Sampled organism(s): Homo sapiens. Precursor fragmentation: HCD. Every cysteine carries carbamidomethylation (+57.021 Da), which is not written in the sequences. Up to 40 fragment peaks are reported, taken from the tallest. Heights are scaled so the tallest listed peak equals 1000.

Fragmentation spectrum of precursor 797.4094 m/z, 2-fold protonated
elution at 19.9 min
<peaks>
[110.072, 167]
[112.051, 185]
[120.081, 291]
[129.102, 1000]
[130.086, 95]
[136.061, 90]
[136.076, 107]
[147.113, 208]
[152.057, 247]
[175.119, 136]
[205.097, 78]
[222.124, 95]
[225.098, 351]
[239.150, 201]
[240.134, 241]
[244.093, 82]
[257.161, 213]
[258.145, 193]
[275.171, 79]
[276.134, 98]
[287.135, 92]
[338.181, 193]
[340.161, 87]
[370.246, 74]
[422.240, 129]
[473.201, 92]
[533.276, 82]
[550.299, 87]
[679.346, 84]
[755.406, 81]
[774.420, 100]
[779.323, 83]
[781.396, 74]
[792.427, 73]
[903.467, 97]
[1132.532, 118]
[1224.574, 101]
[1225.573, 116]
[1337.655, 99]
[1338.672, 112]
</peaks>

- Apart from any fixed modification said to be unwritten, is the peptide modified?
  The answer is no.

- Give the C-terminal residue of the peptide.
  That is lysine (K).

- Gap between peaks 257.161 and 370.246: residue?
  Between the peaks lies a gap of 113.085, matching leucine or isoleucine (L/I), for which the residue mass is 113.084.

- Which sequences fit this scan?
  - KQLSSEELEQFQK: 99%

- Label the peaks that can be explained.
  y(1)-H2O	129.10
Imm-F	120.08
b(2)-NH3	240.13
b(2)	257.16
y(1)	147.11
b(2)-H2O	239.15
y(2)-NH3	258.15
y(3)	422.24
y(10) M+1	1225.57
y(10)	1224.57
y(6)-H2O	774.42
y(11)	1337.66
y(1)-NH3	130.09
y(4)	550.30
y(5)	679.35
y(4)-NH3	533.28
y(2)	275.17
b(3)	370.25
y(6)	792.43

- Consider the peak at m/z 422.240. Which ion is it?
  The peak at m/z 422.240 belongs to y(3), i.e. the last 3 residues (FQK), charge 1+.

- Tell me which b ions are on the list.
  b2 and b3.

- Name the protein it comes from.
  Isoleucine--tRNA ligase, cytoplasmic (IARS1, P41252), residues 917 to 929.